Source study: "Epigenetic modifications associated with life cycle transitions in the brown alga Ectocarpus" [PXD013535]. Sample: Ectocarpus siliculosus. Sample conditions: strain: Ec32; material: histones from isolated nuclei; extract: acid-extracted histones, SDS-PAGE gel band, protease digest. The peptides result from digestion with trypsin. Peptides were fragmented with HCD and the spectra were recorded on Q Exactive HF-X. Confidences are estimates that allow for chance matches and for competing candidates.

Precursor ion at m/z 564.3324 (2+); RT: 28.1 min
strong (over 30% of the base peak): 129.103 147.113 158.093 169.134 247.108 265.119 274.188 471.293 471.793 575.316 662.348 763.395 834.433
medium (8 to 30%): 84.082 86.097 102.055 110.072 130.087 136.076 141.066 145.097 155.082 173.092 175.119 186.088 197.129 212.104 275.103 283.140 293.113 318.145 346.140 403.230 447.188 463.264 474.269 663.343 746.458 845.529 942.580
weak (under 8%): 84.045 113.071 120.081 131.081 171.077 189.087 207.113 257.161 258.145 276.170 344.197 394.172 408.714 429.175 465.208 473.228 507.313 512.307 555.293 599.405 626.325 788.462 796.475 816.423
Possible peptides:
#1 NAPVFKPVQK | 99%
Elemental formula: C53H86N14O13; Precursor error: +0.3 ppm; Explained intensity: 34%; Bonds covered: 6 of 9; Protein match: Small nuclear ribonucleoprotein Sm D3 (SmD3, D7G5C0); Residues: 80-89; Neutral mass: 1126.650 Da; Residues the ladder does not order: F5-K6, P7-Q9
Assigned peaks: {"147.113": "y1", "471.293": "y4", "746.458": "y6", "845.529": "y7", "942.580": "y8", "471.793": "y8^2+", "507.313": "y9^2+", "186.088": "b2", "283.140": "b3", "129.103": "y1-H2O", "130.087": "y1-NH3", "257.161": "y2-H2O", "258.145": "y2-NH3", "158.093": "a2", "344.197": "PVF internal", "84.045": "immonium Q-NH3", "84.082": "immonium K-NH3", "120.081": "immonium F"}
Further peaks fit a co-eluting peptide: EYATSTAEVR, charge 2, m/z 563.77; its peaks: y1 175.119, y2 274.188, b2 293.113, y3 403.230, y4 474.269, y5 575.316, y6 662.348, y7 763.395, y8 834.433